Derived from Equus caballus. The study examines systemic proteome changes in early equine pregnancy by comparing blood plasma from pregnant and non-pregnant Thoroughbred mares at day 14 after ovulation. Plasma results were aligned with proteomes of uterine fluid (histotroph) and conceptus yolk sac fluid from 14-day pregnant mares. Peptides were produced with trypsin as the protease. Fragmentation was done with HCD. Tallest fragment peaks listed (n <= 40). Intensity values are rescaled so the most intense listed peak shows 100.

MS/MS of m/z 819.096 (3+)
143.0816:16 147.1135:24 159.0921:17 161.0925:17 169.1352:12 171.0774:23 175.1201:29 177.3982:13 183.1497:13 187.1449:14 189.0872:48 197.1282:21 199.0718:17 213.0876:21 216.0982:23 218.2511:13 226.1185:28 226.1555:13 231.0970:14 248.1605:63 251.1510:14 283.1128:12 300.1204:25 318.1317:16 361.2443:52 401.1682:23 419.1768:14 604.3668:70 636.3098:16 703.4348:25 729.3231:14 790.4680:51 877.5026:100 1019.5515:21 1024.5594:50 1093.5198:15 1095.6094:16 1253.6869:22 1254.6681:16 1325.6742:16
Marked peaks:
147.1135 y1 +K
248.1605 y2 +T
361.2443 y3 +I
604.3668 y6 +GSV
703.4348 y7 +V
790.4680 y8 +S
877.5026 y9 +S
1024.5594 y10 +F
1095.6094 y11 +A
1253.6869 y13 +SA
189.0872 b2 +TS
318.1317 b3 +E
419.1768 b4 +T
171.0774 b2-H2O
300.1204 b3-H2O
401.1682 b4-H2O
636.3098 b13-H2O^2
161.0925 a2
143.0816 internal AA
213.0876 internal ET-H2O
216.0982 internal SQ
231.0970 internal ET
Sequences that fit:
- TSETLSQAGQKASAAFSSVGSVITK (confidence 99%)
PTMs: none | Theoretical neutral mass: 2454.2602 Da | Share of listed intensity explained: 71% | Bond coverage: 13 of 24